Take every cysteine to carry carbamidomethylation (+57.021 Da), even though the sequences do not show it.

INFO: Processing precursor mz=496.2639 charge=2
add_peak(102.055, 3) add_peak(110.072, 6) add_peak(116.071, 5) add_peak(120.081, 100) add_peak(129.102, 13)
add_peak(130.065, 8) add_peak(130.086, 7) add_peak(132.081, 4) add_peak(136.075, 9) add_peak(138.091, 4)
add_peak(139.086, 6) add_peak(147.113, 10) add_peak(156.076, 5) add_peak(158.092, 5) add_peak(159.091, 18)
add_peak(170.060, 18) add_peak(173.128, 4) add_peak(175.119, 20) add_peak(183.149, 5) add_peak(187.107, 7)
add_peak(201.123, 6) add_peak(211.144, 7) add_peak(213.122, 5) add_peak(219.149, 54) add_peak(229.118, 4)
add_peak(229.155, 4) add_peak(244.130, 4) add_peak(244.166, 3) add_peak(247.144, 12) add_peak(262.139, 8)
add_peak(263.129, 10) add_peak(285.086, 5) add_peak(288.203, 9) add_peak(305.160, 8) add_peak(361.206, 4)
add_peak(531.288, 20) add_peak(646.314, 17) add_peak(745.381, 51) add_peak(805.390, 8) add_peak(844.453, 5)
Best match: FVVDNELR (very high)
Formula: C44H70N12O14
Calculated monoisotopic mass: 990.5134 Da
Mass error: -0.2 ppm
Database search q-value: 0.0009
From protein: Gal83 protein (DASC09_027130, A0AAV5QKK1)
Protein positions: 209-216
Measured neutral mass: 990.513 Da
Residues the ladder does not order: N5-E6
Fragment matches:
y1 +R	175.119
y2 +L	288.203
y4 +NE	531.288
y5 +D	646.314
y6 +V	745.381
y7 +V	844.453
b2 +FV	247.144
y1-17	158.092
a2	219.149
immonium E	102.055
immonium F	120.081

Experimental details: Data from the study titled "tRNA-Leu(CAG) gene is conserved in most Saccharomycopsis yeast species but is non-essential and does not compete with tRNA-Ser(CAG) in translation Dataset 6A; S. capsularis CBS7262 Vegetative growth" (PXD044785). This one is from Saccharomycopsis capsularis. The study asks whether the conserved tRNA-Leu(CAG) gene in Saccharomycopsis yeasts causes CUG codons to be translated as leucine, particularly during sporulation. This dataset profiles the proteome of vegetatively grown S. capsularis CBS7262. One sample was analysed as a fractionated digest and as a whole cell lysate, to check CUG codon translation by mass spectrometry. The sample: strain: CBS7262; material: cells; time: vegetative growth, 3 days; medium: YPD agar. Protein cleavage by trypsin. The mass spectrometer was Q Exactive. Fragment m/z values are singly charged equivalents where a charge could be assigned, and as recorded otherwise.